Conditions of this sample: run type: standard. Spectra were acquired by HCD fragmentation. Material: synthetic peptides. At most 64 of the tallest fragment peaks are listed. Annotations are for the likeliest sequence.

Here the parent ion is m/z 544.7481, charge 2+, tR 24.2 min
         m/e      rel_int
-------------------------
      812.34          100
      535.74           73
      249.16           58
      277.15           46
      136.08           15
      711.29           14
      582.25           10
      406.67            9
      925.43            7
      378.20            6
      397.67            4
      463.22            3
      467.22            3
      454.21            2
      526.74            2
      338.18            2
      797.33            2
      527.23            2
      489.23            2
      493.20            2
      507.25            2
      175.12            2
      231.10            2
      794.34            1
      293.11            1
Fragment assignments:
  136.08 immonium Y
  175.12 y1
  231.10 int(TE)
  249.16 a2
  277.15 b2
  293.11 int(EY)
  338.18 y2
  378.20 b3
  397.67 y6-H2O^2
  406.67 y6^2
  454.21 y7-H2O^2
  463.22 y7^2
  467.22 y3
  489.23 b4-H2O
  507.25 b4
  535.74 precursor-H2O^2
  582.25 y4
  711.29 y5
  812.34 y6
  925.43 y7
Peptide: YLTEDEYR
Posterior probability: 99%
Formula: C48H69N11O18
Theoretical neutral mass: 1087.4822 Da
Error: -0.5 ppm
Explained intensity: 97%
Measured neutral mass: 1087.482 Da
Order taken from the database: none